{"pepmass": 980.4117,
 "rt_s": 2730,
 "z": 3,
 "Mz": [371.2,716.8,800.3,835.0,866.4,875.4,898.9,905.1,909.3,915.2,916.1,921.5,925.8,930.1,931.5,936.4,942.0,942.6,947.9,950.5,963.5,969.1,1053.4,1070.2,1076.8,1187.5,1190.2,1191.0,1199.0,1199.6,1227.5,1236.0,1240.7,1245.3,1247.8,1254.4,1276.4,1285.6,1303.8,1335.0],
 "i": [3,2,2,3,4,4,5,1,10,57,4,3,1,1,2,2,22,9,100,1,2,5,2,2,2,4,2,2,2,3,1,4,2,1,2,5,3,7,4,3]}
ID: NMAQDLQDKES(ph)S(ph)GEEEIFNKDVPR
Est. probability: 99%
Molecular formula: C115H185N33O51P2S
Error: +1.3 ppm
Matched intensity: 46%
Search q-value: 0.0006
Source protein: Leucine rich repeat containing 37A (Lrrc37a, B1AWG4)
Location: 3254-3277
Protein's organism: Mus musculus
Neutral mass: 2938.213 Da
Stretches of unproven order: M2-Q7, D8-S11, S12-I17, F18-D21, V22-R24
Annotation:
y3 371.2
y7 875.4
y13^2 800.3
y17^2 1070.2
y23^3 942.6
y14-H3PO4^2 835.0
y16-H3PO4^2 963.5
b21-H3PO4^2 1236.0
b22-H3PO4^2 1285.6
precursor-H3PO4^3 947.9

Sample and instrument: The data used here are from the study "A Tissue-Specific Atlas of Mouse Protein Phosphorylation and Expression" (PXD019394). The sample originates from Mus musculus. Sample details: run type: fraction series; material: testis; extract: phosphopeptides, SCX-IMAC enrichment; fraction: 9. Digested with trypsin. Mass spectrometer: LTQ Orbitrap. Fragmentation method: CID. Fragment masses are of low resolution, good to about 0.5 m/z.